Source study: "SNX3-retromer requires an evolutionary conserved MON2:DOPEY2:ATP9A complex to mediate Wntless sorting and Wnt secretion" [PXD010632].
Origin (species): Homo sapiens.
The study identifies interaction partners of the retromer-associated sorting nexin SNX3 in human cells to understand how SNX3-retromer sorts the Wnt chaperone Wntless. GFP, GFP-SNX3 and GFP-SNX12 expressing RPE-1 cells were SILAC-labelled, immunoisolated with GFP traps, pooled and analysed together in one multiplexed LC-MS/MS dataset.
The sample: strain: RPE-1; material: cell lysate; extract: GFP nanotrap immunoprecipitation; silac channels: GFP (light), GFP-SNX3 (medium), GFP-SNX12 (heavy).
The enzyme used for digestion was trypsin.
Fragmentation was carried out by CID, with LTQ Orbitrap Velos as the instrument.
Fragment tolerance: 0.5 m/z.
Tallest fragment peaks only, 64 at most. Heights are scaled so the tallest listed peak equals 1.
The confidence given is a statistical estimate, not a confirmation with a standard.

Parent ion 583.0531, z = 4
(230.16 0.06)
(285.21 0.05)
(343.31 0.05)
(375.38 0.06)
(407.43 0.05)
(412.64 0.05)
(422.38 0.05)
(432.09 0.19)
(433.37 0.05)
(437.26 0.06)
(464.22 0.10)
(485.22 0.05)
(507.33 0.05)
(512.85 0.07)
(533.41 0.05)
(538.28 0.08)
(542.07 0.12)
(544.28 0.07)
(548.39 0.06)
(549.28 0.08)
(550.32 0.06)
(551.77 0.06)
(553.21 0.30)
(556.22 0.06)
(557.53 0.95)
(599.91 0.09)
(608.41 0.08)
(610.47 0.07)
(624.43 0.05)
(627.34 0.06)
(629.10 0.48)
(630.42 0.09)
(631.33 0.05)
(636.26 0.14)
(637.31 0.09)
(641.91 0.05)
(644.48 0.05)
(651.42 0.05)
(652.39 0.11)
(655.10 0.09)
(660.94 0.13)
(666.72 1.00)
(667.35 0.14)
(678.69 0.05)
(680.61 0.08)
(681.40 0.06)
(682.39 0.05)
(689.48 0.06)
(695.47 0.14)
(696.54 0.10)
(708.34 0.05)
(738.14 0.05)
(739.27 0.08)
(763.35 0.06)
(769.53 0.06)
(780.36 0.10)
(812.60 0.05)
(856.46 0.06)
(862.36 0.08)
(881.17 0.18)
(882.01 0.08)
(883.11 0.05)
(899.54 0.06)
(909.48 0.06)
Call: C(cam)EDR(+6)PVVFTHLLTADHGPPR(+6) (confident)
Molecular formula: C89[13C]12H157N31O30S
Precursor error: -0.1 ppm
Matched intensity: 19%
Bond coverage: 8 of 19
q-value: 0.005
From protein: UPF0598 protein C8orf82 (C8orf82, Q6P1X6)
Taxon: Homo sapiens
Residues whose order the peaks leave open: C1-V6, T13-D15, H16-G17, P18-R20
Fragment ions:
y3 375.38
y8 856.46
y10^2 542.07
y11^2 610.47
y12^2 660.94
b6 763.35
b7 862.36
b10^2 624.43
b15^2 881.17
y6-17 667.35
a5 636.26
y4 or b7^2 432.09
b4-18 or b14^3 549.28